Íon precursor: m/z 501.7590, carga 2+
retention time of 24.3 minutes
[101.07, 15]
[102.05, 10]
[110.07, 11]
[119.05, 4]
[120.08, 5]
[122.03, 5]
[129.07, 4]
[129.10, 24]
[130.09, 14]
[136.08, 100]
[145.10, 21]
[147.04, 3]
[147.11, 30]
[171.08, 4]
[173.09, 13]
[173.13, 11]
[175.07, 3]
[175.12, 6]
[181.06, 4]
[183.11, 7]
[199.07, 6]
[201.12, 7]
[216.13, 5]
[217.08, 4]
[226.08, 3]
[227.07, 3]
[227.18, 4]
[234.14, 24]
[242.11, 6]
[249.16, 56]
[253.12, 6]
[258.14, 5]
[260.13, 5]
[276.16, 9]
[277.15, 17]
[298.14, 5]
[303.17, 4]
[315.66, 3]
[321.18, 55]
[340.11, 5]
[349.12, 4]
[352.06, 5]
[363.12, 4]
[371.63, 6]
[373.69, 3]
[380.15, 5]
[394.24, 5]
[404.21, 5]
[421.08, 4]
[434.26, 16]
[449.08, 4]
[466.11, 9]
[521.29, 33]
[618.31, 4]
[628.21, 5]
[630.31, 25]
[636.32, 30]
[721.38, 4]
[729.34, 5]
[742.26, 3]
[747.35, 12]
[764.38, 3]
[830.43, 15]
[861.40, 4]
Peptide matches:
1) TASLPEAGEK: 99%
Mods: none | Formula: C42H71N11O17 | Monoisotopic mass: 1001.5029 Da | Cleavages seen: 6 of 9 | Protein: Iduronate 2-sulfatase (IDS, P22304) | Residues: 367-376
Ion assignments:
147.11 y1
630.31 y6
129.10 y1-H2O
145.10 a2
830.43 y8
130.09 y1-NH3
173.09 b2
102.05 immonium E
276.16 y2
242.11 b3-H2O
258.14 y2-H2O
298.14 internal-PEA
260.13 b3
404.21 y4
315.66 y6^2+

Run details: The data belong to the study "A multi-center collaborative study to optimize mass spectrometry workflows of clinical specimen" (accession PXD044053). Organism(s): Homo sapiens. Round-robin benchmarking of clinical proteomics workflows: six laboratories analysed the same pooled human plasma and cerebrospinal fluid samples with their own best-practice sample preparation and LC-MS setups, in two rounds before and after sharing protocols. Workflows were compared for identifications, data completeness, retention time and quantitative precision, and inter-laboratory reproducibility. Proteolysis: trypsin. Fragmentation: HCD.